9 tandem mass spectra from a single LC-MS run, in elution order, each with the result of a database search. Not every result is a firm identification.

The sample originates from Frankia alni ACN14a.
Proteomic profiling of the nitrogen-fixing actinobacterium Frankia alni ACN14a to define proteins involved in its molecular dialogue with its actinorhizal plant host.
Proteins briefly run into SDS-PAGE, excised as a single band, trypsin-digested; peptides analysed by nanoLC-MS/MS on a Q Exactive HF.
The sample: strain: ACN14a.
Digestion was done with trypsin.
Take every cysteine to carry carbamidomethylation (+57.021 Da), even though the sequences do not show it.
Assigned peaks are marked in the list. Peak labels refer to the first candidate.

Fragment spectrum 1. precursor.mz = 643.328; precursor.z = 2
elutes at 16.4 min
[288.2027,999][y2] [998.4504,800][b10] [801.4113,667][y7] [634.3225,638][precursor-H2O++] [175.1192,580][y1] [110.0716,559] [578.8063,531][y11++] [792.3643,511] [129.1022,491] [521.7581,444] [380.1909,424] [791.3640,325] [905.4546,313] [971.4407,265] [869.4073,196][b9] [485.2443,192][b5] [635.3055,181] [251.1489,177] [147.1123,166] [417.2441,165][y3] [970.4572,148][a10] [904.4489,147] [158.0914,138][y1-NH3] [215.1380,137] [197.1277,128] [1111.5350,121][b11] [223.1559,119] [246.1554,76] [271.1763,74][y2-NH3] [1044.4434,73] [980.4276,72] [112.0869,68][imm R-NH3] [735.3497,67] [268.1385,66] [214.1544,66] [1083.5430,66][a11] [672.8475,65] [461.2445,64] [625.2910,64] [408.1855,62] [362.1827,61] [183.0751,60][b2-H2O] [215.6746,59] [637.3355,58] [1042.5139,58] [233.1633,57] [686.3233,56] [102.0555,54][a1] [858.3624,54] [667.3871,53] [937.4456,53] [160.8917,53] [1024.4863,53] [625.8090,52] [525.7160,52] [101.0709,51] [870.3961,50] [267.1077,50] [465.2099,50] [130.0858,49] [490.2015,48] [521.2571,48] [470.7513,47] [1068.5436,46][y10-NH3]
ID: EAGARPSAEELR (90%)
Elemental formula: C52H88N18O20
Explained intensity: 47%
Bonds covered: 5 of 11
Protein: non-specific serine/threonine protein kinase (FRAAL4943, Q0RG05)

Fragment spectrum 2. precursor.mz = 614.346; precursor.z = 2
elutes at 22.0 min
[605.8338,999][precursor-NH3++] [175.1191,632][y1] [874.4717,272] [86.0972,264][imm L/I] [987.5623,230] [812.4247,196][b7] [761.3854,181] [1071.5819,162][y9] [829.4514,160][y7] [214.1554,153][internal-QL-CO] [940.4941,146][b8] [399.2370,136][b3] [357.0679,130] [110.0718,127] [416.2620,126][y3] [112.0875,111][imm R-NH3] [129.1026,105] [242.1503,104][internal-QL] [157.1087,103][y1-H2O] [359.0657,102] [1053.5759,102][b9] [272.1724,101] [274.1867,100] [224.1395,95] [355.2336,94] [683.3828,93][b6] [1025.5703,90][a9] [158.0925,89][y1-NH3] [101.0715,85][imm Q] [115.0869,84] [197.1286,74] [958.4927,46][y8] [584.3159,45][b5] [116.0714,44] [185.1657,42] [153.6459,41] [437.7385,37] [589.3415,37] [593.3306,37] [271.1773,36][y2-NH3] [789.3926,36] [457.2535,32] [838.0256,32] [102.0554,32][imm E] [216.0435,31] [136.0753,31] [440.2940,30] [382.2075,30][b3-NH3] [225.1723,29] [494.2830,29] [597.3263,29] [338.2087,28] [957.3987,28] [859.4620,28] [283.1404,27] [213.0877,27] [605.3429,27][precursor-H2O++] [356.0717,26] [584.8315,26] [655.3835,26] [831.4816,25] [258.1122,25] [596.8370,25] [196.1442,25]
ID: RLEGQVEQLR (99%)
Elemental formula: C51H90N18O17
Explained intensity: 61%
Bonds covered: 8 of 9
Protein: Cell wall synthesis protein Wag31 (FRAAL2205, Q0RNN2)

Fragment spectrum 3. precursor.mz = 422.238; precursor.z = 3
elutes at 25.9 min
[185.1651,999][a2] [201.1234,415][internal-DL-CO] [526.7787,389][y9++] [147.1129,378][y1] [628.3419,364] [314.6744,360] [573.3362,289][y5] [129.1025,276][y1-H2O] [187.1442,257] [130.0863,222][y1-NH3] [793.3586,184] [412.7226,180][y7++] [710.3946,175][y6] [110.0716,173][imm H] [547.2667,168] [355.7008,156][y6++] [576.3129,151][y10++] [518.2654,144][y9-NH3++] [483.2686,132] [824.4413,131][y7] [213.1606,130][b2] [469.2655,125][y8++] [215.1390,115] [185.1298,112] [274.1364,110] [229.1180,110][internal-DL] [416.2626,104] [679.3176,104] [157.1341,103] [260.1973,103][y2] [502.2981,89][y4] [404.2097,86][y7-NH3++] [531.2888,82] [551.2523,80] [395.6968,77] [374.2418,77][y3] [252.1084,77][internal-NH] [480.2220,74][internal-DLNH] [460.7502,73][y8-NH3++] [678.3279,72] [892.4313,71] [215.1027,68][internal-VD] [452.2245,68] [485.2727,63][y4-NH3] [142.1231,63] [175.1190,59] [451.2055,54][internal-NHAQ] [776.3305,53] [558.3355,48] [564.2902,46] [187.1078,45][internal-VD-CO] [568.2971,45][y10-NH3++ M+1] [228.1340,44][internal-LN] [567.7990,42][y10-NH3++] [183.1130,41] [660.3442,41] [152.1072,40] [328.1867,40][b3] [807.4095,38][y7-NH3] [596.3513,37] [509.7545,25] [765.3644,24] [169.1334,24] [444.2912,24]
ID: LVDLNHAQNIK (99%)
Elemental formula: C55H93N17O17
Explained intensity: 64%
Bonds covered: 10 of 10
Protein: DNA-directed RNA polymerase subunit beta' (rpoC, Q0RRS9)

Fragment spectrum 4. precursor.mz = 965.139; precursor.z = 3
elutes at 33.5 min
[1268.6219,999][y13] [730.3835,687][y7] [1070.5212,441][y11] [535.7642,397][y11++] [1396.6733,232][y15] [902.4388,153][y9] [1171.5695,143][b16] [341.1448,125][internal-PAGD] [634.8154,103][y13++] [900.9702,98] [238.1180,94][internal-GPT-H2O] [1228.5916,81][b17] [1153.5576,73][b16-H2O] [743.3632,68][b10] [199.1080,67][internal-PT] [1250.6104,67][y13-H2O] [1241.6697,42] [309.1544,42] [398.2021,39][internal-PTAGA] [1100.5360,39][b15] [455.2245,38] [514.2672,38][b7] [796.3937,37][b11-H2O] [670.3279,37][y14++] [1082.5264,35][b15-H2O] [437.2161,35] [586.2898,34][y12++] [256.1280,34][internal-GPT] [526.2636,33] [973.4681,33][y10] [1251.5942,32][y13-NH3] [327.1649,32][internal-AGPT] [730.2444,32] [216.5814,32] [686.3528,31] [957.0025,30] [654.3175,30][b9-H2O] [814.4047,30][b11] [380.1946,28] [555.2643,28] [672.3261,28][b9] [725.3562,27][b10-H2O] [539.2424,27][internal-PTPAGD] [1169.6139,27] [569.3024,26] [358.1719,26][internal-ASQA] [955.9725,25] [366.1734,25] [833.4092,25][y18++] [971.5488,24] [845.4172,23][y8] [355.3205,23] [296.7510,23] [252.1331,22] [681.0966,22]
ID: GIAGSAGSAAAGSAAAGPTAGAPTPAGDPTASQAR (90%)
Elemental formula: C118H193N39O46
Explained intensity: 86%
Bonds covered: 16 of 34
Protein: VTT domain-containing protein (FRAAL0031, Q0RUM5)

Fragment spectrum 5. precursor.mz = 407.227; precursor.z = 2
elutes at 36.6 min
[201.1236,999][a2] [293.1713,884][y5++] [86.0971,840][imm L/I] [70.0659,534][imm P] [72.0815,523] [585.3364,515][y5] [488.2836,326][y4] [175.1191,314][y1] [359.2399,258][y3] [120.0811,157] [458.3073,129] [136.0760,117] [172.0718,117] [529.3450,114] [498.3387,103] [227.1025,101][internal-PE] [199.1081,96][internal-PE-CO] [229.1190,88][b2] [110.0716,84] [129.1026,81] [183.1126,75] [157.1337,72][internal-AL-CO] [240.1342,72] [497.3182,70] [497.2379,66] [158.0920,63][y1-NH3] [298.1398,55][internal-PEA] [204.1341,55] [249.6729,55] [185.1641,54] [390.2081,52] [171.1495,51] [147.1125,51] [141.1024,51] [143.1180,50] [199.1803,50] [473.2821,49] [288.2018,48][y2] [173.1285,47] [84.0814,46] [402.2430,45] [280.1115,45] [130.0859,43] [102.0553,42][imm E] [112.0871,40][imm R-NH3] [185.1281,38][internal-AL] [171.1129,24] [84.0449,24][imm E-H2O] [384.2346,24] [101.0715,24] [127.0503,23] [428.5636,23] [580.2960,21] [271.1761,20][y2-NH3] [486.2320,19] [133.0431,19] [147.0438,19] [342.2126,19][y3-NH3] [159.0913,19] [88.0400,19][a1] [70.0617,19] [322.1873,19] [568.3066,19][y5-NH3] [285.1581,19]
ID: DLPEALR (80%) / DLPEAIR (15%)

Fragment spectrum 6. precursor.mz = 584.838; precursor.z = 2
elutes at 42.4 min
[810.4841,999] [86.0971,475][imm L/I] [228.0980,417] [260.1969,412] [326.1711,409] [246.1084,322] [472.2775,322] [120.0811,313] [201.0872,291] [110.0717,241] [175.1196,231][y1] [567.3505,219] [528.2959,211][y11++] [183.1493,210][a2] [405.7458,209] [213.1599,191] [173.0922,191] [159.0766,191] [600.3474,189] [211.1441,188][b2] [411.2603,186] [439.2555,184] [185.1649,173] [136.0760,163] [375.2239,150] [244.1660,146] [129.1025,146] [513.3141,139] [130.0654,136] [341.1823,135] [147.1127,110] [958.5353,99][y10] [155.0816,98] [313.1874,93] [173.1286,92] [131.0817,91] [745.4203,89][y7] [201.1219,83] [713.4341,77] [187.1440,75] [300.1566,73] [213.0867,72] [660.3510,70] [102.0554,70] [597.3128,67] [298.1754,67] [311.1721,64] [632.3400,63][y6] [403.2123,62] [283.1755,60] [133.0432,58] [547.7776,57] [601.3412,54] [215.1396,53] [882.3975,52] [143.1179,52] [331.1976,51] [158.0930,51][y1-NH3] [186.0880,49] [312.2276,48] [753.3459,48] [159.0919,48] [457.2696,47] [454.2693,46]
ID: IPGGVLDTVAAR (90%)
Elemental formula: C51H89N15O16
Explained intensity: 16%
Bonds covered: 5 of 11
Protein: DUF881 domain-containing protein (FRAAL2268, Q0RNH1)

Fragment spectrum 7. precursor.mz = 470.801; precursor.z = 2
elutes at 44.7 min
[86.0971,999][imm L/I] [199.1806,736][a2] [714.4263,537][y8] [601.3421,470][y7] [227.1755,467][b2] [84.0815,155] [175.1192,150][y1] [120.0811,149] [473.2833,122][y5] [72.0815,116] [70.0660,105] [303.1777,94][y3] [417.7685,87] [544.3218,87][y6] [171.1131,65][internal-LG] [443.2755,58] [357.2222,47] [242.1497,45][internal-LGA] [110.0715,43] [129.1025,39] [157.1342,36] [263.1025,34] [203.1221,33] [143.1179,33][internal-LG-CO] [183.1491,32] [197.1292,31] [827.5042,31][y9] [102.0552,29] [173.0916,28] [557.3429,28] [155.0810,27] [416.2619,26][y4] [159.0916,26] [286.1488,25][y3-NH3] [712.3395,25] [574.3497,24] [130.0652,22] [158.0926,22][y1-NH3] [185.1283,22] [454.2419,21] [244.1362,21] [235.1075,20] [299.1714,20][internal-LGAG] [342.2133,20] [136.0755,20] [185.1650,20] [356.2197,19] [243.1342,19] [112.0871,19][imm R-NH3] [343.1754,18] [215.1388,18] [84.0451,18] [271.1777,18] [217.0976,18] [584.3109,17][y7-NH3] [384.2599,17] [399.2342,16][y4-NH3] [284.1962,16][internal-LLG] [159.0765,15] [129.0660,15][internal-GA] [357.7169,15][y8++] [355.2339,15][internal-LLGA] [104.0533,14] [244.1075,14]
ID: LLLGAGLGAR (99%)
Elemental formula: C42H77N13O11
Explained intensity: 73%
Bonds covered: 8 of 9
Protein: dTDP-Rha:a-D-GlcNAc-diphosphoryl polyprenol, a-3-L-rhamnosyl transferase (FRAAL1254, Q0RRA5)

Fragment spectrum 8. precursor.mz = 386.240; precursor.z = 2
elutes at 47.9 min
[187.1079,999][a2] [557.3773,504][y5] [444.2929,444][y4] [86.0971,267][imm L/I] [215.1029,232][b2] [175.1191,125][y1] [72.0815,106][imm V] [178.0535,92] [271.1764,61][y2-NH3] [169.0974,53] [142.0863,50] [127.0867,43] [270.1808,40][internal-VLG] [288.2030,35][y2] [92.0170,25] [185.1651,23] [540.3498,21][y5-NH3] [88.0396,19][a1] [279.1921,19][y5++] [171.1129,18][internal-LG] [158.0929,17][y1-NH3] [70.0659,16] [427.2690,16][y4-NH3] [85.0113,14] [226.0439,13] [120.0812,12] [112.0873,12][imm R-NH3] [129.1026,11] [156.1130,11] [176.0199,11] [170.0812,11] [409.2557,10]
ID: DVLGVLR (95%)
Elemental formula: C34H62N10O10
Explained intensity: 88%
Bonds covered: 4 of 6
Protein: 2-oxoglutarate dehydrogenase, E1 component (SucA) (sucA, Q0RD67)

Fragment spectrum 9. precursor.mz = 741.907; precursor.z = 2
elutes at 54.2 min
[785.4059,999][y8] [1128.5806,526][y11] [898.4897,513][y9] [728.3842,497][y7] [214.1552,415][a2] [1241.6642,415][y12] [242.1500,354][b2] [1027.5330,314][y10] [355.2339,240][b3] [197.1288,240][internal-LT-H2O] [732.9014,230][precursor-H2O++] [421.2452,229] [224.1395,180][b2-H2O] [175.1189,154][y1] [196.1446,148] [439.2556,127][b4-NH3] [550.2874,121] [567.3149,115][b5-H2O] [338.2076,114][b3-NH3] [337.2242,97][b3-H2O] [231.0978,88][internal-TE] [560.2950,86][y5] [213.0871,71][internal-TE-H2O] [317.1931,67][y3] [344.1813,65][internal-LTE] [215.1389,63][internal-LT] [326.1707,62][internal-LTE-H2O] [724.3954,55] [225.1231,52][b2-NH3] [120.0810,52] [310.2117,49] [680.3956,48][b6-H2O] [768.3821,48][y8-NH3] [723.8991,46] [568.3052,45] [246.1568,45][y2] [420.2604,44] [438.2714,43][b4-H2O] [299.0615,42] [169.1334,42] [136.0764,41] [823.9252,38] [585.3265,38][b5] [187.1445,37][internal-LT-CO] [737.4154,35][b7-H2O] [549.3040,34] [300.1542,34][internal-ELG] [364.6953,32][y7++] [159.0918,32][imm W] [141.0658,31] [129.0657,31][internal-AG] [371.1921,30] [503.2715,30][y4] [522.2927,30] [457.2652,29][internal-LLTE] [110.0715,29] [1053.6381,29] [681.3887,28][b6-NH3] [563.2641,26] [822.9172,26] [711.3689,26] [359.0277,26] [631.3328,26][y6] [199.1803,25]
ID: QLLTELGPAGWAAR (99%)
Elemental formula: C67H107N19O19
Explained intensity: 84%
Bonds covered: 12 of 13
Protein: Pyruvate carboxylase (FRAAL0680, Q0RSV0)